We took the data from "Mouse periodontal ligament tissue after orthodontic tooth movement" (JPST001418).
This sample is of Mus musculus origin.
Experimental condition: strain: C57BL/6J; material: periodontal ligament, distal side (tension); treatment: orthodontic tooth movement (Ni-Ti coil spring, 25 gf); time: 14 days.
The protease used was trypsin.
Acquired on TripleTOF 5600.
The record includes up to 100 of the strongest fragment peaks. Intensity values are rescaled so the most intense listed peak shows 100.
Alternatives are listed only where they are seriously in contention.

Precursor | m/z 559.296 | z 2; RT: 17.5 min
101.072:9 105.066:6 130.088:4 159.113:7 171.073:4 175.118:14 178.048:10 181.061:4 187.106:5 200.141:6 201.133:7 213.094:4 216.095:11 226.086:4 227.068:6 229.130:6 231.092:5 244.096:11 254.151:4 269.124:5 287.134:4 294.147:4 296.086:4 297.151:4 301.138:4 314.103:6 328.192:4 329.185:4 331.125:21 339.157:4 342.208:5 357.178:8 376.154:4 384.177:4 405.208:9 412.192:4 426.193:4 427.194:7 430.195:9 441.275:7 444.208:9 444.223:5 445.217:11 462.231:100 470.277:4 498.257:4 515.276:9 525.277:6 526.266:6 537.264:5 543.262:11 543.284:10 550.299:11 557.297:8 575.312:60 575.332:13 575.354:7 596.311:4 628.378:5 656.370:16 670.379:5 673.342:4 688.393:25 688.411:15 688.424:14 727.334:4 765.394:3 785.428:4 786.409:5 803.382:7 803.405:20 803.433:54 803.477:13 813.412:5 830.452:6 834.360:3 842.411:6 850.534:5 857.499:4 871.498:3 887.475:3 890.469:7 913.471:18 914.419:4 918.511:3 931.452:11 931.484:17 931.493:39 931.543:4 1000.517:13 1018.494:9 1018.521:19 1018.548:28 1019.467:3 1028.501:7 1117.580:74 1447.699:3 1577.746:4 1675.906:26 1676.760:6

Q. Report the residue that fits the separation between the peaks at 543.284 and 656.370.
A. With a residue mass of 113.084, leucine or isoleucine (L/I) matches the gap of 113.086.

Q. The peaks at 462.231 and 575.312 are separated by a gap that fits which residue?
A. That is a gap of 113.081, so it matches leucine or isoleucine (L/I) (residue mass 113.084).

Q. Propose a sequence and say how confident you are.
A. VSQDLIGTER
Reliability: almost certain
Could also be: none

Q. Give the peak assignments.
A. 175.118 y1, 405.208 y3, 462.231 y4, 575.312 y5, 688.393 y6, 803.433 y7, 931.484 y8, 1018.521 y9, 187.106 b2, 430.195 b4, 543.284 b5, 656.370 b6, 287.134 y2-NH3, 444.223 y4-H2O, 557.297 y5-H2O, 670.379 y6-H2O, 785.428 y7-H2O, 786.409 y7-NH3, 913.471 y8-H2O, 1000.517 y9-H2O, 297.151 b3-H2O, 525.277 b5-H2O, 159.113 a2, 550.299 p-H2O 2+, 1117.580 p, 331.125 int(SQD), 357.178 int(QDL), 444.208 int(SQDL), 101.072 immonium Q

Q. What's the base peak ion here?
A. For m/z 462.231, the assignment is y4: the last 4 residues (GTER), charge 1+.

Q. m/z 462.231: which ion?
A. The ion y4 accounts for m/z 462.231: the last 4 residues (GTER), charge 1+.